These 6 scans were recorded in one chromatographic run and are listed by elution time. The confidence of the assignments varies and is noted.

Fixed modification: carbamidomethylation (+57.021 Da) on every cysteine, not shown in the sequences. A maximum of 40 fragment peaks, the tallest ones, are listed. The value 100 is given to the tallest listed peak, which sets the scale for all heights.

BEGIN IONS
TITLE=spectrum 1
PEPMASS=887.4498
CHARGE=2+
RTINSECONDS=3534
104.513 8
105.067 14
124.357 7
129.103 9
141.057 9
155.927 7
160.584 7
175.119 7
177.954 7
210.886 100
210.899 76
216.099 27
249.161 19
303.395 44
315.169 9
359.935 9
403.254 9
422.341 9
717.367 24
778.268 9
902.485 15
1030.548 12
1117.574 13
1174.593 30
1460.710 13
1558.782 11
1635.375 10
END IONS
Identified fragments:
  175.119 y1
  717.367 y9
  902.485 y11
  1030.548 y13
  1117.574 y14
  1174.593 y15
  216.099 b2
  315.169 b3
Potential peptides: {"SQVGDLGSGAGKGGGGGGSIR": "90%"}

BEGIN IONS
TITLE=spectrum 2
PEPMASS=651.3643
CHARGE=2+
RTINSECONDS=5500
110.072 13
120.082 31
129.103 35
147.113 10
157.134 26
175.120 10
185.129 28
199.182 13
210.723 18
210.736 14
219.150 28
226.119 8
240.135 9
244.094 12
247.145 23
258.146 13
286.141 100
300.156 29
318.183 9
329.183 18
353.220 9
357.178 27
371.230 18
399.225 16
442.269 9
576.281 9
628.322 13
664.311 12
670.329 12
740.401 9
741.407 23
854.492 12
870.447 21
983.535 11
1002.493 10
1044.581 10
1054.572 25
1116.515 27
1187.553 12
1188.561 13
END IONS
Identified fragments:
  147.113 y1
  576.281 y4
  1044.581 y8
  258.146 b2
  371.230 b3
  129.103 y1-H2O
  240.135 b2-H2O
  353.220 b3-H2O
Potential peptides: {"KQ[Deamidated]LEIIWQDK": "65%"}

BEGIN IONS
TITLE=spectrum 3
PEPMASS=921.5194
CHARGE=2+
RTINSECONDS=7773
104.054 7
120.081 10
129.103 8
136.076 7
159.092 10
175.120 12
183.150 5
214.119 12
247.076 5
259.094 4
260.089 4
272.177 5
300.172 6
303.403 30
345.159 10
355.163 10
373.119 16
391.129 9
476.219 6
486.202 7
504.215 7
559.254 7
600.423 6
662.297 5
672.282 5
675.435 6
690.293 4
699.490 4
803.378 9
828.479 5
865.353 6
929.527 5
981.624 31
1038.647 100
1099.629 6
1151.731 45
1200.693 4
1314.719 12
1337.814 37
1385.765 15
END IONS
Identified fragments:
  175.120 y1
  600.423 y5
  699.490 y6
  981.624 y9
  1038.647 y10
  1151.731 y11
  1337.814 y12
  247.076 b2
  391.129 b4
  504.215 b5
  690.293 b6
  803.378 b7
  373.119 b4-H2O
  486.202 b5-H2O
  672.282 b6-H2O
  476.219 a5
  662.297 a6
  260.089 DGS internal
  272.177 IW-CO internal
  300.172 IW internal
  104.054 immonium M
  159.092 immonium W
Potential peptides: {"MDGSIWLGPNAVLALKR isolated at M+1": "99%"}

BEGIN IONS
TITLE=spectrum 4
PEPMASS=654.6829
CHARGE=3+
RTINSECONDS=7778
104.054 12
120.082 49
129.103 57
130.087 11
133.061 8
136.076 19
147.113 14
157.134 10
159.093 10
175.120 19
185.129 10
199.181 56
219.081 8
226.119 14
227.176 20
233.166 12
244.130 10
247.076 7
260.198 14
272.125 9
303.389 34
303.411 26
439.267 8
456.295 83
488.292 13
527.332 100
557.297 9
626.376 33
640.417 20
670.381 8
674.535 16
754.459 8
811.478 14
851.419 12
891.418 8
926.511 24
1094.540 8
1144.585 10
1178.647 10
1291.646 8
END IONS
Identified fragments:
  175.120 y1
  456.295 y4
  527.332 y5
  640.417 y6
  754.459 y7
  811.478 y8
  926.511 y9
  1144.585 y11
  1291.646 y12
  227.176 b2
  670.381 b7
  439.267 y4-NH3
  199.181 a2
  157.134 IA-CO internal
  185.129 IA internal
  219.081 SM internal
  247.076 MD internal
  272.125 DGV internal
  104.054 immonium M
  120.082 immonium F
Potential peptides: {"LIATDGVFSMDGNIAPLAR isolated at M+1": "99%"}

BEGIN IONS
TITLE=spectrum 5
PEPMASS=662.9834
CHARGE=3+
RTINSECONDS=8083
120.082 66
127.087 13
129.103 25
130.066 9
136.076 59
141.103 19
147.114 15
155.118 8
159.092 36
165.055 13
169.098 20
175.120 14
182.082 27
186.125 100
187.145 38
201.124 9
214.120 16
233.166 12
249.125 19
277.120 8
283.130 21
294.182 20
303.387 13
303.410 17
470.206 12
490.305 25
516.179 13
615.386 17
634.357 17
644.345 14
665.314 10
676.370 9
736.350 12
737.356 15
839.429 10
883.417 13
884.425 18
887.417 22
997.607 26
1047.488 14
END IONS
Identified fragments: -
Potential peptides: none found

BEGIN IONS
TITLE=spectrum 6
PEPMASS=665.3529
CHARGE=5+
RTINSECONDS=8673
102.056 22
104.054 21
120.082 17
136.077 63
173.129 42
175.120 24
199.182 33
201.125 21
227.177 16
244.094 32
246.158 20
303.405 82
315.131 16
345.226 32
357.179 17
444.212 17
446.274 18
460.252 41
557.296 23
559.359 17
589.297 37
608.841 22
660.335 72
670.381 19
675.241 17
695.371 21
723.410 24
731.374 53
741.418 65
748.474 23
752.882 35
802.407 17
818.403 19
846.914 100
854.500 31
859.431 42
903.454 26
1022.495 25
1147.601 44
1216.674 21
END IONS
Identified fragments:
  175.120 y1
  246.158 y2
  345.226 y3
  460.252 y4
  589.297 y5
  660.335 y6
  731.374 y7
  802.407 y8
  859.431 y9
  1022.495 y10
  227.177 b2
  748.474 b7
  1216.674 b13
  608.841 b13^2+
  199.182 a2
  244.094 NE internal
  315.131 NEA internal
  357.179 INE internal
  102.056 immonium E
  104.054 immonium M
  136.077 immonium Y
Potential peptides: {"ILGTHIIGPGAGELINEAVLAMEYGAAAEDVAR isolated at M+1": "85%"}

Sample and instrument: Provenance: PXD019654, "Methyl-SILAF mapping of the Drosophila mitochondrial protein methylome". The sample was sourced from Drosophila melanogaster. The proteins were cleaved with trypsin. The experiment used HCD for fragmentation.